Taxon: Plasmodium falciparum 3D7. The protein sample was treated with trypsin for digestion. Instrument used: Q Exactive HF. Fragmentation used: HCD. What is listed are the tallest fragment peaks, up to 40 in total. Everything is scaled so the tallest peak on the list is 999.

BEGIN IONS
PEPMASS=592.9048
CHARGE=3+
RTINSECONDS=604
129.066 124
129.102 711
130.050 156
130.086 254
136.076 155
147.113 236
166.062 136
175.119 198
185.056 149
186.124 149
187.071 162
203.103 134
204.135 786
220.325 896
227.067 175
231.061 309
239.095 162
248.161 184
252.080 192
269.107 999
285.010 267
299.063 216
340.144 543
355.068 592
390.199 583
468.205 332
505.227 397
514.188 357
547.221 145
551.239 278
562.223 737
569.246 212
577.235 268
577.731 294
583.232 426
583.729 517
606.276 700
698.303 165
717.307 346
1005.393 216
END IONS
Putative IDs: {"MHAQTEDDDQTDGEGK": "confident, 99%"}
Molecular formula: C68H105N21O33S
Calculated mass: 1775.6904 Da
Mass error: +1.2 ppm
Bond coverage: 9 of 15
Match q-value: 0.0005
Source protein: Membrane associated histidine-rich protein 1 (PF3D7_1370300, C0H5L9)
Protein positions: 63-78
Species: Plasmodium falciparum
Measured neutral mass: 1775.693 Da
Order taken from the database: M1-H2, E6-Q10, G13-E14
Explained peaks:
269.107,b2
204.135,y2
129.102,y1-18
606.276,y6
390.199,y4
340.144,b3
505.227,y5
717.307,y7-17
468.205,b4
231.061,int DD
551.239,b5-18
130.086,y1-17
147.113,y1
569.246,b5
187.071,int GE
186.124,y2-18